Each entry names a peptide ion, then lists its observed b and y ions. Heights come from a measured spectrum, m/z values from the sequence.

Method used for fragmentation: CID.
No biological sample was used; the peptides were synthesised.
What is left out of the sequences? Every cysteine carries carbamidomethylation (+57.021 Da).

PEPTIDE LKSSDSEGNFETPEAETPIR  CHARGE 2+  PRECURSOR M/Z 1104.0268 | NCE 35
329.2183	1	b3
385.2558	6	y3
416.2504	2	b4
486.3035	21	y4
531.2773	17	b5
533.2460	1	b10++
615.3461	10	y5
618.3093	1	b6
645.3223	10	y11++
648.2911	3	b12++
686.3832	21	y6
702.3437	1	y12++
747.3519	11	b7
761.3388	1	b14++
795.3757	1	y14++
804.3734	3	b8
815.4258	6	y7
838.8917	1	y15++
861.3787	2	b16++
896.4052	2	y16++
911.9025	2	b17++
912.4785	100	y8
918.4163	9	b9
939.9213	1	y17++
960.4289	1	b18++
983.4373	15	y18++
1013.5262	56	y9
1047.4847	7	y19++
1065.4847	8	b10
1142.5688	22	y10
1194.5273	20	b11
1289.6372	22	y11
1295.5750	30	b12
1392.6278	1	b13
1403.6802	7	y12
1460.7015	25	y13
1521.6704	9	b14
1589.7441	5	y14
1676.7762	33	y15
1721.7501	12	b16
1791.8032	3	y16
1822.7977	3	b17
1878.8352	1	y17
1919.8505	1	b18
1965.8672	3	y18

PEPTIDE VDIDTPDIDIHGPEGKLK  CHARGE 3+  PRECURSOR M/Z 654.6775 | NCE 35
194.6496	1	y3++
215.1026	7	b2
223.1603	1	y4++
260.1969	1	y2
328.1867	5	b3
336.2080	1	y6++
388.2918	1	y3
433.2481	2	y8++
443.2137	6	b4
445.3133	2	y4
489.7902	13	y9++
544.2613	11	b5
547.3036	3	y10++
574.3559	2	y5
603.8457	4	y11++
617.8011	3	b11++
646.3119	5	b12++
661.3591	2	y12++
671.4086	1	y6
709.8856	78	y13++
728.4301	5	y7
756.3410	2	b7
759.3596	3	b14++
760.4094	43	y14++
787.8703	1	b15++
817.9229	99	y15++
865.4890	23	y8
869.4251	2	b8
874.4649	100	y16++
908.4598	4	b17++
931.9783	26	y17++
978.5731	2	y9
984.4520	2	b9
1093.6000	1	y10
1097.5361	1	b10
1206.6841	1	y11
1321.7111	1	y12
1418.7638	1	y13

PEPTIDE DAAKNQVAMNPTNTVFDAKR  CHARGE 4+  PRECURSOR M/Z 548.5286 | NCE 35
175.1190	2	y1
187.0713	3	b2
245.1426	1	y4++
245.8098	1	y6+++
250.6268	1	b5++
258.1085	2	b3
279.4923	1	y7+++
303.2139	1	y2
314.6561	6	b6++
351.1892	3	y9+++
364.1903	28	b7++
368.2110	1	y6++
374.2510	1	y3
383.5401	5	y10+++
386.2034	5	b4
399.7089	16	b8++
418.7349	1	y7++
421.5544	5	y11+++
465.2291	29	b9++
465.2346	29	y12+++
475.7563	2	y8++
488.9136	16	y13+++
489.2780	16	y4
500.2463	3	b5
522.2505	19	b10++
526.2802	4	y9++
564.6226	1	y15+++
570.7770	2	b11++
574.8066	38	y10++
602.6370	4	y16+++
621.3008	2	b12++
628.3049	25	b6
631.8280	53	y11++
636.3464	6	y5
645.3353	8	y17+++
669.0143	47	y18+++
678.3223	1	b13++
692.6934	3	y19+++
697.3483	56	y12++
727.3734	8	b7
732.8668	100	y13++
778.3803	1	b15++
782.4011	4	y14++
798.4105	13	b8
836.4625	1	y7
846.4303	1	y15++
903.4518	1	y16++
929.4509	2	b9
950.5054	1	y8
967.4993	1	y17++
1008.9940	1	b19++
1043.4939	1	b10
1051.5531	1	y9
1140.5466	1	b11

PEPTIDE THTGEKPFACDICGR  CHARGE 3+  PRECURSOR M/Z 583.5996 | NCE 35
175.1190	1	y1
199.0951	1	b4++
232.1404	1	y2
239.1139	24	b2
263.6164	1	b5++
310.6447	1	y5++
340.1616	4	b3
376.1903	1	b7++
390.6600	1	y6++
392.1711	3	y3
397.1830	1	b4
426.1786	1	y7++
449.7245	1	b8++
485.2431	1	b9++
505.2551	7	y4
526.2256	1	b5
548.2391	8	y9++
565.2584	2	b10++
612.2866	7	y10++
620.2820	5	y5
622.7719	2	b11++
654.3206	1	b6
676.8079	1	y11++
679.3139	1	b12++
705.3187	31	y12++
751.3734	1	b7
755.8425	100	y13++
759.3292	1	b13++
780.3127	5	y6
787.8400	1	b14++
851.3499	3	y7
898.4418	1	b8
969.4789	1	b9
998.4183	1	y8
1095.4711	8	y9
1129.5095	1	b10
1223.5659	1	y10
1244.5365	1	b11
1352.6085	1	y11

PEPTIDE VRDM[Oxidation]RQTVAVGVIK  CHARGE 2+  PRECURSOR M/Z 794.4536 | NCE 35
256.1768	7	b2
260.1969	2	y2
343.2340	4	y7++
371.2037	91	b3
393.7578	1	y8++
416.2867	9	y4
452.2269	4	b7++
501.7611	5	b8++
515.3552	11	y5
518.2391	2	b4
535.8376	2	y10++
537.2797	11	b9++
586.3923	18	y6
609.3553	4	y11++
615.3246	15	b11++
664.8588	55	b12++
674.3403	13	b5
685.4607	8	y7
721.4008	100	b13++
786.5084	41	y8
802.3988	4	b6
914.5670	16	y9
1002.5150	3	b8
1070.6681	7	y10
1073.5520	2	b9
1172.6205	6	b10
1217.7035	85	y11
1229.6420	3	b11
1328.7103	1	b12
1332.7303	16	y12
1441.7944	6	b13

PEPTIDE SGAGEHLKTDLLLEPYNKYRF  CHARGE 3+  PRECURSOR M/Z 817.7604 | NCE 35
243.1290	1	y3++
270.1141	1	b6++
273.1194	1	b4
307.1765	1	y4++
322.1874	1	y2
364.1979	1	y5++
390.7036	1	b8++
402.1619	1	b5
441.2274	1	b9++
445.7296	2	y6++
485.2507	8	y3
494.2560	25	y7++
498.7409	3	b10++
539.2208	5	b6
555.2829	9	b11++
558.7773	3	y8++
611.8250	10	b12++
613.3456	5	y4
615.3193	6	y9++
652.3049	12	b7
668.3670	12	b13++
671.8613	4	y10++
727.3886	13	y5
728.4034	10	y11++
732.8883	17	b14++
780.3999	7	b8
781.4147	5	b15++
785.9169	4	y12++
836.4407	5	y13++
862.9464	1	b16++
881.4476	2	b9
890.4519	8	y6
900.4882	18	y14++
919.9678	1	b17++
957.0302	18	y15++
984.0153	1	b18++
987.5047	100	y7
996.4745	10	b10
1025.5597	23	y16++
1065.5470	2	b19++
1090.0809	1	y17++
1109.5586	6	b11
1116.5472	26	y8
1118.5917	9	y18++
1143.5975	1	b20++
1154.1102	1	y19++
1182.6210	1	y20++
1222.6426	8	b12
1229.6313	14	y9
1335.7267	6	b13
1342.7155	2	y10
1455.7994	1	y11
1464.7693	12	b14
1561.8220	1	b15
1570.8264	1	y12
1671.8740	1	y13
1724.8854	1	b16
1799.9690	1	y14

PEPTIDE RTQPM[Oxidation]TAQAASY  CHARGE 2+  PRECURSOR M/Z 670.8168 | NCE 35
258.1561	1	b2
269.1132	18	y2
340.1503	5	y3
366.1789	1	b6++
386.2146	18	b3
401.6974	1	b7++
411.1874	4	y4
465.7267	4	b8++
483.2674	1	b4
501.2453	20	b9++
536.7639	56	b10++
539.2460	9	y5
580.2798	100	b11++
610.2831	2	y6
630.3028	7	b5
711.3308	2	y7
731.3505	4	b6
802.3876	14	b7
858.3662	1	y8
930.4462	18	b8
955.4189	14	y9
1001.4833	15	b9
1072.5204	29	b10
1083.4775	1	y10
1159.5525	1	b11
1184.5253	1	y11

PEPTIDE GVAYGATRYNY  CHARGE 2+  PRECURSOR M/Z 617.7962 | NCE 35
182.0812	7	y1
228.1343	19	b3
296.1241	26	y2
358.6718	1	y5++
388.7061	3	b8++
391.1976	22	b4
394.1903	1	y6++
448.2191	13	b5
459.1874	40	y3
470.2378	6	b9++
504.2327	40	y8++
519.2562	37	b6
527.2593	93	b10++
539.7513	62	y9++
589.2855	1	y10++
615.2885	1	y4
620.3038	1	b7
716.3362	44	y5
776.4050	79	b8
787.3734	25	y6
844.3948	100	y7
939.4683	61	b9
1007.4581	23	y8
1053.5112	19	b10
1078.4952	12	y9

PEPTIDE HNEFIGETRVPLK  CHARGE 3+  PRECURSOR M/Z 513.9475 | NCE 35
147.1128	5	y1
179.1284	1	y3++
191.0795	2	b3++
252.1091	14	b2
260.1969	4	y2
264.6137	1	b4++
321.1557	7	b5++
349.6665	3	b6++
357.2371	67	y6++
357.2496	67	y3
381.1517	9	b3
421.7584	7	y7++
450.2691	17	y8++
456.3181	31	y4
506.8111	11	y9++
528.2201	14	b4
542.7621	9	b9++
580.3453	14	y10++
592.2964	14	b10++
612.4191	7	y5
640.8228	30	b11++
641.3042	25	b5
644.8666	31	y11++
697.3647	100	b12++
698.3256	20	b6
701.8881	77	y12++
713.4669	15	y6
827.3682	19	b7
842.5094	5	y7
899.5309	24	y8
928.4159	1	b8
1012.6149	2	y9
1084.5171	1	b9
1159.6833	1	y10
1183.5854	1	b10

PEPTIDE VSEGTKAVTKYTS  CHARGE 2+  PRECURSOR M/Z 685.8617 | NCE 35
207.0975	3	y2
301.6609	1	b6++
316.1503	2	b3
337.1794	1	b7++
370.1609	9	y3
373.1718	2	b4
385.2082	1	y7++
437.2375	1	b9++
449.2556	3	y8++
474.2195	7	b5
498.2558	15	y4
501.2849	5	b10++
528.2902	23	y10++
582.8166	100	b11++
592.8115	33	y11++
599.3035	32	y5
602.3144	12	b6
633.3405	90	b12++
636.3275	44	y12++
673.3515	12	b7
698.3719	10	y6
769.4091	28	y7
772.4199	42	b8
873.4677	30	b9
897.5040	16	y8
998.5517	5	y9
1001.5626	53	b10
1055.5731	12	y10
1164.6259	12	b11
1184.6157	3	y11
1265.6736	1	b12
1271.6478	1	y12

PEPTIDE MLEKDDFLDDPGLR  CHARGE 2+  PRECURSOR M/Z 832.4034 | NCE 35
245.1318	1	b2
288.2030	1	y2
345.2245	1	y3
374.1744	2	b3
393.2112	1	y7++
440.1995	1	b7++
442.2773	100	y4
502.2694	2	b4
524.2589	1	y9++
554.2550	1	b9++
557.3042	11	y5
611.7684	1	b10++
617.2963	5	b5
645.8199	7	y11++
660.2949	1	b11++
672.3311	6	y6
688.8055	1	b12++
710.3412	7	y12++
732.3232	9	b6
745.3476	1	b13++
766.8832	2	y13++
785.4152	5	y7
879.3917	4	b7
932.4836	8	y8
992.4758	6	b8
1047.5105	8	y9
1107.5027	18	b9
1162.5375	14	y10
1222.5297	83	b10
1290.6324	3	y11
1376.6039	1	b12
1419.6750	2	y12
1489.6879	2	b13
1532.7592	1	y13

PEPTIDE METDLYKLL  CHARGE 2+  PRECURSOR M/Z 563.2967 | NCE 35
245.1860	23	y2
261.0904	13	b2
325.2178	1	y5++
362.1380	3	b3
373.2809	9	y3
382.7313	1	y6++
433.2551	2	y7++
441.2073	28	b7++
477.1650	3	b4
497.7493	100	b8++
497.7764	100	y8++
536.3442	14	y4
590.2490	5	b5
649.4283	3	y5
753.3124	13	b6
764.4553	4	y6
865.5029	29	y7
881.4073	66	b7
994.4914	30	b8
994.5455	30	y8

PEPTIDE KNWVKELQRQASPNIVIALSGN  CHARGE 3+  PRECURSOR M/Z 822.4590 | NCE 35
243.1452	1	b2
277.1143	5	y3
390.1983	6	y4
393.2189	1	b6++
429.2245	1	b3
449.7609	1	b7++
461.2354	8	y5
513.7902	1	b8++
528.2929	1	b4
574.3195	6	y6
591.8408	1	b9++
656.3879	3	b5
673.3879	4	y7
691.3886	10	b11++
720.4019	1	y14++
734.9046	20	b12++
783.4310	2	b13++
784.4312	3	y15++
785.4304	2	b6
786.4720	1	y8
840.4525	4	b14++
840.9732	4	y16++
896.9945	39	b15++
900.5149	1	y9
946.5287	67	b16++
969.5420	1	y18++
997.5677	4	y10
1003.0707	94	b17++
1019.0762	2	y19++
1026.5731	1	b8
1038.5892	100	b18++
1084.5997	2	y11
1095.1313	80	b19++
1112.1158	2	y20++
1138.6473	24	b20++
1155.6368	1	y12
1167.1581	22	b21++
1169.1373	11	y21++
1182.6742	1	b9
1283.6954	1	y13
1310.7328	1	b10
1381.7699	1	b11
1439.7965	1	y14
1468.8019	1	b12
1565.8547	1	b13

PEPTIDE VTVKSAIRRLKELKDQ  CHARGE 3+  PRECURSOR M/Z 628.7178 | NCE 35
201.1234	2	b2
252.1448	1	y4++
258.1630	1	b5++
262.1034	5	y2
300.1918	1	b3
316.6661	1	y5++
350.2236	1	b7++
390.1983	2	y3
428.2742	7	b8++
428.2867	7	b4
437.2556	1	y7++
503.2824	6	y4
506.3247	4	b9++
515.3062	4	y8++
515.3188	4	b5
586.3559	12	b6
593.3568	8	y9++
626.9142	1	b11++
632.3250	1	y5
649.8988	1	y10++
685.4174	3	y11++
691.4355	9	b12++
699.4399	2	b7
728.9333	10	y12++
747.9775	7	b13++
760.4199	3	y6
792.9808	19	y13++
812.0250	57	b14++
842.5151	33	y14++
855.5411	4	b8
869.5385	100	b15++
873.5040	2	y7
893.0389	9	y15++
1011.6422	1	b9
1029.6051	1	y8
1124.7262	1	b10
1185.7062	1	y9
1252.8212	1	b11